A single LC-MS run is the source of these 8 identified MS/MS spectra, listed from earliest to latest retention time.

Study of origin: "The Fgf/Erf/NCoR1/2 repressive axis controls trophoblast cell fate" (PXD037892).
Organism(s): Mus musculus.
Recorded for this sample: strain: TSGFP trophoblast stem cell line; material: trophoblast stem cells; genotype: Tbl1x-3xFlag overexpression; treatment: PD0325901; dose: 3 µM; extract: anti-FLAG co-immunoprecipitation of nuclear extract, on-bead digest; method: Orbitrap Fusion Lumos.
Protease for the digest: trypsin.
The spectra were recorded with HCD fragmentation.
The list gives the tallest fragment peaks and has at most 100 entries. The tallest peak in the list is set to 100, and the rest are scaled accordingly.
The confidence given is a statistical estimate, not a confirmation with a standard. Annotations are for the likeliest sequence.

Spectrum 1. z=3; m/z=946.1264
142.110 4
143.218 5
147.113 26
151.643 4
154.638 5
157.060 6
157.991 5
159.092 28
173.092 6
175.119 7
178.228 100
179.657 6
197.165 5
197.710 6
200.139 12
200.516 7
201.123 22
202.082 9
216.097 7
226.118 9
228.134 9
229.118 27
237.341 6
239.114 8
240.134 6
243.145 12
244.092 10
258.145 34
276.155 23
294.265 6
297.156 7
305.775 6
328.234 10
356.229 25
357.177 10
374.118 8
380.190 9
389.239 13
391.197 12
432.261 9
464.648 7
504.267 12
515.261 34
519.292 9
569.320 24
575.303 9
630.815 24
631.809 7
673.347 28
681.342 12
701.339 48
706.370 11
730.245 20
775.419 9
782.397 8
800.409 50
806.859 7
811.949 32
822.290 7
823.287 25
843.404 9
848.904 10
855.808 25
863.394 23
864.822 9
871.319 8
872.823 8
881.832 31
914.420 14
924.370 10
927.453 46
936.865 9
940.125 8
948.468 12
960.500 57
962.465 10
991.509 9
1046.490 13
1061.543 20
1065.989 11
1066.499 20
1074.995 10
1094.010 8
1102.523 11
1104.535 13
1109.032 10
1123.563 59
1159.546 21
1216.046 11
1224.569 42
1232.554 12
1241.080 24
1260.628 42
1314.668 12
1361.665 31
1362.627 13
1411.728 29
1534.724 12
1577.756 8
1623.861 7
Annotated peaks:
| m/z | ion |
|---|---|
| 147.113 | y1 +K |
| 276.155 | y2 +E |
| 389.239 | y3 +I |
| 504.267 | y4 +D |
| 575.303 | y5 +A |
| 775.419 | y7 +SL |
| 960.500 | y9 +GQ |
| 1123.563 | y10 +Y |
| 1260.628 | y11 +H |
| 630.815 | y11++ |
| 1361.665 | y12 +T |
| 681.342 | y12++ |
| 1102.523 | y19++ |
| 1159.546 | y20++ +N |
| 1241.080 | y21++ +Y |
| 243.145 | b2 +KN |
| 356.229 | b3 +I |
| 519.292 | b4 +Y |
| 1104.535 | b9 |
| 1362.627 | b11 +EE |
| 1074.995 | b18++ |
| 1224.569 | b21++ +LAD |
| 258.145 | y2-H2O |
| 1094.010 | y19-NH3++ |
| 1232.554 | y21-NH3++ |
| 226.118 | b2-NH3 |
| 1065.989 | b18-H2O++ |
| 1216.046 | b21-NH3++ |
| 328.234 | a3 |
| 940.125 | prec-H2O+++ |
| 357.177 | LNE internal |
| 374.118 | EDE internal |
| 391.197 | NIY internal |
| 515.261 | LTHY internal |
| 1066.499 | b18-H2O++ M+1 |
Candidate sequences:
  KNIYNLNEDEELTHYGQSLADIEK [0.99]

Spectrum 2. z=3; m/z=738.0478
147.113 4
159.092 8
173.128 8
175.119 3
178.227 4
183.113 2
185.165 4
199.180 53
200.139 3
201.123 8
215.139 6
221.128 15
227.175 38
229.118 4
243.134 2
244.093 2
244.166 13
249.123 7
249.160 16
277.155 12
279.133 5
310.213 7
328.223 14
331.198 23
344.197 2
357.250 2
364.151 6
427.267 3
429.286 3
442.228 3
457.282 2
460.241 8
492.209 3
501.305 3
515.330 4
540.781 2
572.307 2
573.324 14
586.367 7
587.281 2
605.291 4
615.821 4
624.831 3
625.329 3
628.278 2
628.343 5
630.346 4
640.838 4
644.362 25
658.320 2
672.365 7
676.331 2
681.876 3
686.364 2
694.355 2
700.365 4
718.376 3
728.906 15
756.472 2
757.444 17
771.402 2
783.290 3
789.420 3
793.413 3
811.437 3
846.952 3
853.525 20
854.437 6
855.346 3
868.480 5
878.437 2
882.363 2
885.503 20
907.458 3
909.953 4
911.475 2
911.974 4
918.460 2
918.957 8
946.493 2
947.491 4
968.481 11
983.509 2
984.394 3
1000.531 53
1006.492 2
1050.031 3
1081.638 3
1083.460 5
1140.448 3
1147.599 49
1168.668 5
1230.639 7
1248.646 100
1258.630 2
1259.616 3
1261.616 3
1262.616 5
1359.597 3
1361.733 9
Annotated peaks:
| m/z | ion |
|---|---|
| 175.119 | y1 +R |
| 515.330 | y5 |
| 586.367 | y6 +A |
| 756.472 | y8 +GL |
| 853.525 | y9 +P |
| 427.267 | y9++ |
| 1081.638 | y11 +ID |
| 1168.668 | y12 +S |
| 681.876 | y14++ +GH |
| 854.437 | y17++ +TED |
| 918.957 | y18++ +E |
| 1050.031 | y20++ +YV |
| 277.155 | b2 +LY |
| 1359.597 | b12 |
| 644.362 | y13-H2O++ |
| 909.953 | y18-H2O++ |
| 249.160 | a2 |
Candidate sequences:
  LYVETEDGHSIDPGLAGLLGR [0.99]
Apparently also in the isolation window: ILTFDQLALESPK, 2+, precursor 737.91. Ions: y1 147.113, b2 227.175, y2 244.166, b3 328.223, y3 331.198, y4 460.241, y5 573.324, b6 718.376, y7 757.444, y8 885.503, y9 1000.531, y10 1147.599, y11 1248.646, y12 1361.733

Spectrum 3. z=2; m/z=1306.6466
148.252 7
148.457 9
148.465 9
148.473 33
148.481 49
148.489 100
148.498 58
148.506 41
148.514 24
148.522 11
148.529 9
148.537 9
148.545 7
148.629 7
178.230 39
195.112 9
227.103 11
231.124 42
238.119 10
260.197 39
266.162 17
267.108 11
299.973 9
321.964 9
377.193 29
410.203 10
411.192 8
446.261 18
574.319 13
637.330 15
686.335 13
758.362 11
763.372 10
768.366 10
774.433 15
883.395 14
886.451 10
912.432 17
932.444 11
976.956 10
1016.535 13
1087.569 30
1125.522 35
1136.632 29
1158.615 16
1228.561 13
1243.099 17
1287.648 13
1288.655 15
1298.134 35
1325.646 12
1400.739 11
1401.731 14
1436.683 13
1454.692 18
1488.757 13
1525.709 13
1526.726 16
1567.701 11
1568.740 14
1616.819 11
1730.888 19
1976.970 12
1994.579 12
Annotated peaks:
| m/z | ion |
|---|---|
| 260.197 | y2 +LK |
| 446.261 | y4 +AD |
| 574.319 | y5 +Q |
| 774.433 | y7 +SL |
| 1016.535 | y9 +NQ |
| 1087.569 | y10 +A |
| 1158.615 | y11 +A |
| 1287.648 | y12 +E |
| 1400.739 | y13 +L |
| 1616.819 | y15 +ES |
| 266.162 | b2 +KH |
| 637.330 | b5 +ELE |
| 768.366 | b6 +M |
| 883.395 | b7 +D |
| 1125.522 | b9 +LE |
| 1325.646 | b11 +SL |
| 1454.692 | b12 +E |
| 1525.709 | b13 +A |
| 763.372 | b13++ |
| 377.193 | b3-H2O |
| 1436.683 | b12-H2O |
| 1298.134 | prec-NH3++ |
| 1288.655 | y12 M+1 |
| 1401.731 | y13 M+1 |
Candidate sequences:
  KHELEMDLESLEAANQSLQADLK [0.99]

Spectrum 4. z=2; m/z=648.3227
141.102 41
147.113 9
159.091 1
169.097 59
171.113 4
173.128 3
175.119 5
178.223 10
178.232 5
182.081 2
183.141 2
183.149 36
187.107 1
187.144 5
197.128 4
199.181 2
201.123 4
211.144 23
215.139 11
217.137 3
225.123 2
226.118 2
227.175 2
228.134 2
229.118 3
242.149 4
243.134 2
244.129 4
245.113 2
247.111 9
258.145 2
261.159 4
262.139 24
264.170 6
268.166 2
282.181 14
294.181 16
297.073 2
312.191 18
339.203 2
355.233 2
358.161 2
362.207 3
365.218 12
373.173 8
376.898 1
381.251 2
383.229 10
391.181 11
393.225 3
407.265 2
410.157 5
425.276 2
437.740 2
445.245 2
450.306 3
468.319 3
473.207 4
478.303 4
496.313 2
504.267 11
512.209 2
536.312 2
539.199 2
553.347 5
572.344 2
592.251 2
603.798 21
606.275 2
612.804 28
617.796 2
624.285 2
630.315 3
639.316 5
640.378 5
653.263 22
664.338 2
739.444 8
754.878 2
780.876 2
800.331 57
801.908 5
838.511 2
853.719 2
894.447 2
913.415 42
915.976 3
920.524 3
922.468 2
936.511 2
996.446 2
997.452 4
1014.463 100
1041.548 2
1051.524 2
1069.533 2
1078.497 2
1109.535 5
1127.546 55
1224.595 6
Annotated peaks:
| m/z | ion |
|---|---|
| 147.113 | y1 +K |
| 262.139 | y2 +D |
| 391.181 | y3 +E |
| 504.267 | y4 +L |
| 653.263 | y5 +C[+45.9877] |
| 800.331 | y6 +F |
| 913.415 | y7 +L |
| 1014.463 | y8 +T |
| 1127.546 | y9 +L |
| 1224.595 | y10 +P |
| 612.804 | y10++ |
| 169.097 | b2 +AP |
| 282.181 | b3 +L |
| 383.229 | b4 +T |
| 496.313 | b5 +L |
| 244.129 | y2-H2O |
| 245.113 | y2-NH3 |
| 373.173 | y3-H2O |
| 996.446 | y8-H2O |
| 1109.535 | y9-H2O |
| 603.798 | y10-H2O++ |
| 264.170 | b3-H2O |
| 365.218 | b4-H2O |
| 478.303 | b5-H2O |
| 141.102 | a2 |
| 355.233 | a4 |
| 468.319 | a5 |
| 639.316 | prec-H2O++ |
| 183.149 | PL-CO internal |
| 187.144 | LT-CO internal |
| 197.128 | LT-H2O internal |
| 211.144 | PL internal |
| 215.139 | LT internal |
| 225.123 | LE-H2O internal |
| 243.134 | LE internal |
| 261.159 | LF internal |
| 294.181 | PLT-H2O internal |
| 297.073 | FC[+45.9877] internal |
| 312.191 | PLT internal |
| 358.161 | LED internal |
| 362.207 | TLF internal |
| 410.157 | LFC[+45.9877] internal |
| 425.276 | PLTL internal |
| 539.199 | FC[+45.9877]LE internal |
| 572.344 | PLTLF internal |
Candidate sequences:
  APLTLFC[+45.9877]LEDK [0.99]

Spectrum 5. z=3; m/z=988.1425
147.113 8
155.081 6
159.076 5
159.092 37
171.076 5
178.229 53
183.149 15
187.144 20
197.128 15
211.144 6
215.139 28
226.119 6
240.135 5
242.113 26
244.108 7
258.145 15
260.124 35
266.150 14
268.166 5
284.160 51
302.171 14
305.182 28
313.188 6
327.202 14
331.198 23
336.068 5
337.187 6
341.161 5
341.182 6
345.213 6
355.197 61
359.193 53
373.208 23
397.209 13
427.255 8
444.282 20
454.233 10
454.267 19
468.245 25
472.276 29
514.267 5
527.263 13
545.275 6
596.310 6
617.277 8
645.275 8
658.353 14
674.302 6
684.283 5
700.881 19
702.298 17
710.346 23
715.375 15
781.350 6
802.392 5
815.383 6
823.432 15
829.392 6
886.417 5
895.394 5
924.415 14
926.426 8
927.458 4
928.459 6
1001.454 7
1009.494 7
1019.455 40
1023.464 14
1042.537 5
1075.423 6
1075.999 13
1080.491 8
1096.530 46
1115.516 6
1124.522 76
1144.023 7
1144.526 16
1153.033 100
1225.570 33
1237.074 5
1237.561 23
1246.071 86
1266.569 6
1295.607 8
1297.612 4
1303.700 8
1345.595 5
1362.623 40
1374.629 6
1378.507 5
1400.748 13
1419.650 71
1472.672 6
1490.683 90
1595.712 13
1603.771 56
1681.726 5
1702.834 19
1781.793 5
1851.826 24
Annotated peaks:
| m/z | ion |
|---|---|
| 147.113 | y1 +K |
| 305.182 | y3 +SA |
| 468.245 | y4 +Y |
| 596.310 | y5 +Q |
| 710.346 | y6 +N |
| 823.432 | y7 +L |
| 1009.494 | y9 +GE |
| 1096.530 | y10 +S |
| 1225.570 | y11 +E |
| 1362.623 | y12 +H |
| 1419.650 | y13 +G |
| 1490.683 | y14 +A |
| 1603.771 | y15 +I |
| 802.392 | y15++ |
| 1702.834 | y16 +V |
| 1851.826 | y17 +C[+45.9877] |
| 926.426 | y17++ |
| 1019.455 | y19++ +GE |
| 1075.999 | y20++ +L |
| 1124.522 | y21++ +P |
| 1153.033 | y22++ +G |
| 1246.071 | y23++ +W |
| 1295.607 | y24++ +V |
| 1374.629 | y26++ +SA |
| 215.139 | b2 +IT |
| 302.171 | b3 +S |
| 373.208 | b4 +A |
| 472.276 | b5 +V |
| 658.353 | b6 +W |
| 715.375 | b7 +G |
| 1345.595 | y12-NH3 |
| 1472.672 | y14-H2O |
| 1115.516 | y21-H2O++ |
| 1144.023 | y22-H2O++ |
| 1144.526 | y22-NH3++ |
| 1237.074 | y23-H2O++ |
| 1237.561 | y23-NH3++ |
| 197.128 | b2-H2O |
| 284.160 | b3-H2O |
| 355.197 | b4-H2O |
| 454.267 | b5-H2O |
| 187.144 | a2 |
| 345.213 | a4 |
| 444.282 | a5 |
| 155.081 | GP internal |
| 159.076 | SA internal |
| 183.149 | PL-CO internal |
| 211.144 | PL internal |
| 240.135 | SAV-H2O internal |
| 242.113 | TSA-H2O internal |
| 244.108 | WG internal |
| 258.145 | SAV internal |
| 260.124 | TSA internal |
| 268.166 | GPL internal |
| 336.068 | GEC[+45.9877] internal |
| 341.161 | WGP internal |
| 359.193 | TSAV internal |
| 397.209 | PLGE internal |
| 645.275 | PLGEC[+45.9877]V internal |
| 159.092 | Imm-W |
Candidate sequences:
  ITSAVWGPLGEC[+45.9877]VIAGHESGELNQYSAK [0.99]

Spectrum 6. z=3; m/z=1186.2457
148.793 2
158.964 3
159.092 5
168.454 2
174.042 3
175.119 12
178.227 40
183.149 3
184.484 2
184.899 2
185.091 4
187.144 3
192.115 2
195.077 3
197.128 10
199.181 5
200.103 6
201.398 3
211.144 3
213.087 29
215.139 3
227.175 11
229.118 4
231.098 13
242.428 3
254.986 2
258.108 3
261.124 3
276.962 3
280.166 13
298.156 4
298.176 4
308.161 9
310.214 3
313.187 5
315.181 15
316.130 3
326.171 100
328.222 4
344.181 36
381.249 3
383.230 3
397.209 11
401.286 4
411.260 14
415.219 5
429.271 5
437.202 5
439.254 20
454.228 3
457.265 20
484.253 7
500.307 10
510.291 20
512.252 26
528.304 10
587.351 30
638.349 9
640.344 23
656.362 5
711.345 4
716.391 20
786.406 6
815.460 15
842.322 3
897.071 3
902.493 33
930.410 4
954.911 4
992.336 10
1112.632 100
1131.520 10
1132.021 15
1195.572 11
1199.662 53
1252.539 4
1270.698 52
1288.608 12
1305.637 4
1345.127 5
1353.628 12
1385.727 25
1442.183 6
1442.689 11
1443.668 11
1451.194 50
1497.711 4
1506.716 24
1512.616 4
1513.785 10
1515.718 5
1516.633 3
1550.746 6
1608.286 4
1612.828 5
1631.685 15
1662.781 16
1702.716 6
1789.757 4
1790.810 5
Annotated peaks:
| m/z | ion |
|---|---|
| 175.119 | y1 +R |
| 401.286 | y3 +LL |
| 587.351 | y5 +GE |
| 716.391 | y6 +E |
| 815.460 | y7 +V |
| 902.493 | y8 +S |
| 1112.632 | y10 +PL |
| 1199.662 | y11 +S |
| 1270.698 | y12 +A |
| 1385.727 | y13 +D |
| 1513.785 | y14 +Q |
| 1662.781 | y15 +C[+45.9877] |
| 1131.520 | y21++ |
| 1195.572 | y22++ +K |
| 1288.608 | y23++ +W |
| 1451.194 | y26++ +PVE |
| 1550.746 | y28++ +AQ |
| 231.098 | b2 +ET |
| 344.181 | b3 +L |
| 457.265 | b4 +L |
| 528.304 | b5 +A |
| 656.362 | b6 +Q |
| 1442.183 | y26-H2O++ |
| 1442.689 | y26-NH3++ |
| 1506.716 | y27-NH3++ |
| 213.087 | b2-H2O |
| 326.171 | b3-H2O |
| 439.254 | b4-H2O |
| 510.291 | b5-H2O |
| 638.349 | b6-H2O |
| 429.271 | a4 |
| 500.307 | a5 |
| 183.149 | PL-CO internal |
| 185.091 | PS internal |
| 187.144 | TL-CO internal |
| 197.128 | PV internal |
| 199.181 | LL-CO internal |
| 200.103 | AQ internal |
| 211.144 | PL internal |
| 215.139 | TL internal |
| 227.175 | LL internal |
| 229.118 | VE internal |
| 258.108 | EQ internal |
| 280.166 | SPL-H2O internal |
| 298.176 | SPL internal |
| 310.214 | TLL-H2O internal |
| 313.187 | LAQ internal |
| 315.181 | WK internal |
| 316.130 | EW internal |
| 328.222 | TLL internal |
| 454.228 | QPVE internal |
| 512.252 | PVEW internal |
| 640.344 | PVEWK internal |
| 159.092 | Imm-W |
| 1132.021 | y21++ M+1 |
Candidate sequences:
  ETLLAQPVEWKPSGTEQC[+45.9877]QDASPLSVEGELLR [0.99]

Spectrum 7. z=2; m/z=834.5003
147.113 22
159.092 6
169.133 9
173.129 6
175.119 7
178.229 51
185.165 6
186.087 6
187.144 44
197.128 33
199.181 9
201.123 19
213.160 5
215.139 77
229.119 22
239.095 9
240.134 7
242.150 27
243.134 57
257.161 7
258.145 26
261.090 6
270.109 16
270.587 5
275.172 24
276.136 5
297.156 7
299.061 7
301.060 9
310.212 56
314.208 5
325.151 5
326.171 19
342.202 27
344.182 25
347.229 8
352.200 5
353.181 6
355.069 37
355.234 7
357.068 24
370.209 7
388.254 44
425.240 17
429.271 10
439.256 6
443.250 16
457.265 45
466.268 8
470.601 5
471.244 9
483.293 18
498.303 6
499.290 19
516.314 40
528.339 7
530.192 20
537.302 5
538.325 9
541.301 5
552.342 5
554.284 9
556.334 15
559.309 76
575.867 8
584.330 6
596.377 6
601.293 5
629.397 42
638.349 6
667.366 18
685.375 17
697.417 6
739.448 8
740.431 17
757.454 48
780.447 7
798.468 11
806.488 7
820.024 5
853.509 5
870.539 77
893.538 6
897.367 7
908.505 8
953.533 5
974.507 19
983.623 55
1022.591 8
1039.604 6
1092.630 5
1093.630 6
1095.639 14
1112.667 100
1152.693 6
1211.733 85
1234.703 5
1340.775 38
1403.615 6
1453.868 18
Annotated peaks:
| m/z | ion |
|---|---|
| 147.113 | y1 +K |
| 275.172 | y2 +Q |
| 388.254 | y3 +I |
| 516.314 | y4 +Q |
| 629.397 | y5 +L |
| 757.454 | y6 +Q |
| 870.539 | y7 +L |
| 983.623 | y8 +L |
| 1112.667 | y9 +E |
| 1211.733 | y10 +V |
| 1340.775 | y11 +E |
| 1453.868 | y12 +L |
| 215.139 | b2 +LT |
| 457.265 | b4 +LE |
| 556.334 | b5 +V |
| 685.375 | b6 +E |
| 798.468 | b7 +L |
| 1039.604 | b9 +LQ |
| 1152.693 | b10 +L |
| 257.161 | y2-H2O |
| 258.145 | y2-NH3 |
| 498.303 | y4-H2O |
| 499.290 | y4-NH3 |
| 740.431 | y6-NH3 |
| 853.509 | y7-NH3 |
| 1095.639 | y9-NH3 |
| 197.128 | b2-H2O |
| 310.212 | b3-H2O |
| 439.256 | b4-H2O |
| 538.325 | b5-H2O |
| 667.366 | b6-H2O |
| 780.447 | b7-H2O |
| 893.538 | b8-H2O |
| 187.144 | a2 |
| 429.271 | a4 |
| 528.339 | a5 |
| 201.123 | EV-CO internal |
| 229.119 | EV internal |
| 242.150 | LQ internal |
| 243.134 | LE internal |
| 326.171 | TLE-H2O internal |
| 342.202 | LEV internal |
| 344.182 | TLE internal |
| 355.234 | LLQ internal |
| 370.209 | QLQ internal |
| 443.250 | TLEV internal |
| 471.244 | LEVE internal |
| 483.293 | LQLQ internal |
Candidate sequences:
  LTLEVELLQLQIQK [0.99]

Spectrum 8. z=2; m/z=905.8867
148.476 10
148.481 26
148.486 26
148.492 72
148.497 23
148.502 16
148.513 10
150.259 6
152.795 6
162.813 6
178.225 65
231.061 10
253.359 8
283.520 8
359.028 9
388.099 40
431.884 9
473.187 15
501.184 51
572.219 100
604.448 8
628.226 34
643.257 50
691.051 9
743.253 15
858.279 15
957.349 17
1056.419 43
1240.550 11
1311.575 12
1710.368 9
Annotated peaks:
| m/z | ion |
|---|---|
| 628.226 | y6 |
| 388.099 | b3 +[+42.0106]-DDD |
| 501.184 | b4 +I |
| 572.219 | b5 +A |
| 643.257 | b6 +A |
| 473.187 | a4 |
Candidate sequences:
  [+42.0106]-DDDIAALVVDNGSGMC[+45.9877]K [0.90]